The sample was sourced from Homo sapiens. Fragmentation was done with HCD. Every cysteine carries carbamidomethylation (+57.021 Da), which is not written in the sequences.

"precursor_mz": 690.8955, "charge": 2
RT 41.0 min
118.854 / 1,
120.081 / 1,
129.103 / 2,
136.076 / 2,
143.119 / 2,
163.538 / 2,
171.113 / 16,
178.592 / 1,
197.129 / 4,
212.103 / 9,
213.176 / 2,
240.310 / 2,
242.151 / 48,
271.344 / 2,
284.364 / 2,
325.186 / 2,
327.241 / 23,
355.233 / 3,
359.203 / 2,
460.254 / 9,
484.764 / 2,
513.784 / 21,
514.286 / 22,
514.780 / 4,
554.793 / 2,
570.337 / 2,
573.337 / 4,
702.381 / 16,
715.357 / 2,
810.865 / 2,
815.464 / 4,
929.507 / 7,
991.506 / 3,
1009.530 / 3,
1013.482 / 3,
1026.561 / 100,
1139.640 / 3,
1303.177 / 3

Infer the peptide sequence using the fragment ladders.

Precursor: m/z 690.8955; charge: 2+; neutral mass: 1379.776 Da.

y series, C-terminal end first, starting from the mass of water plus a proton (19.018):
y(n) 359.203: +340.185 = an unassigned stretch
y(n) 460.254: +101.051 = T
y(n) 573.337: +113.083 = L/I
y(n) 702.381: +129.044 = E
y(n) 815.464: +113.083 = L/I
y(n) 929.507: +114.043 = N
y(n) 1026.561: +97.054 = P
y(n) 1139.640: +113.079 = L/I
From the final y ion to the whole peptide (MH+): 241.14 = a gap consistent with L/I + Q

Start at 1.007 (a proton) and follow the b series from the N-terminus:
b2 171.113: +170.106 = a gap consistent with A + V, or G + L/I
b3 242.151: +71.038 = A
b4 355.233: +113.082 = L/I

These steps get as far as (170.106 Da)ALPNLELT(340.185 Da), leaving the gaps open. I and L are not distinguished.

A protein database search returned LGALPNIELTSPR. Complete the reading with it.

170.106 Da is LG, whose residues add up to 170.106.
340.185 Da is SPR, whose residues add up to 340.186.
The whole peptide comes to 1379.777 Da, against 1379.776 measured.

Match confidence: high
Fragment ions: 143.119 a2, 171.113 b2, 212.103 int. PN, 242.151 b3, 325.186 int. LPN, 327.241 a4, 355.233 b4, 359.203 y3, 460.254 y4, 513.784 y9(2+), 514.286 y9(2+) isotope, 573.337 y5, 702.381 y6, 815.464 y7, 929.507 y8, 1009.530 y9-17, 1026.561 y9, 1139.640 y10